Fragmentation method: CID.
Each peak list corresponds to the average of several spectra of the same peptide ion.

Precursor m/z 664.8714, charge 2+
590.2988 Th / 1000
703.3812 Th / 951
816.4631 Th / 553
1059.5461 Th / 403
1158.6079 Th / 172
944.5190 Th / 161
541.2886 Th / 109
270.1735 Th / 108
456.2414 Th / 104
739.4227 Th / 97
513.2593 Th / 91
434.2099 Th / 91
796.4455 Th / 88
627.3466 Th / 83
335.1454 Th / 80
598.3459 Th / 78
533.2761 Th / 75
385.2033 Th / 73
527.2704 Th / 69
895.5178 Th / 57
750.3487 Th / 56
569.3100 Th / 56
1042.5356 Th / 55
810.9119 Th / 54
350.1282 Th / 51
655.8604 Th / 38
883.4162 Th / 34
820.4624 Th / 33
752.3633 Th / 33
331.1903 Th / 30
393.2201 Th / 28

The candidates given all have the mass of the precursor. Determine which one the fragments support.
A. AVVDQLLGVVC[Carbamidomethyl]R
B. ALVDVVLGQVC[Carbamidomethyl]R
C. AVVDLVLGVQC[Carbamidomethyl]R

Candidate A. The b and y ion matches total 15 for A, 3 for B and 6 for C.

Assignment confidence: secure, 99%
Peaks accounted for: {"590.2988": "y5", "703.3812": "y6", "816.4631": "y7", "1059.5461": "y9", "1158.6079": "y10", "944.5190": "y8", "270.1735": "b3", "456.2414": "internal VDQL", "739.4227": "b7", "513.2593": "b5", "434.2099": "y3", "796.4455": "b8", "335.1454": "y2", "533.2761": "y4", "385.2033": "b4", "895.5178": "b9", "655.8604": "precursor-H2O++"}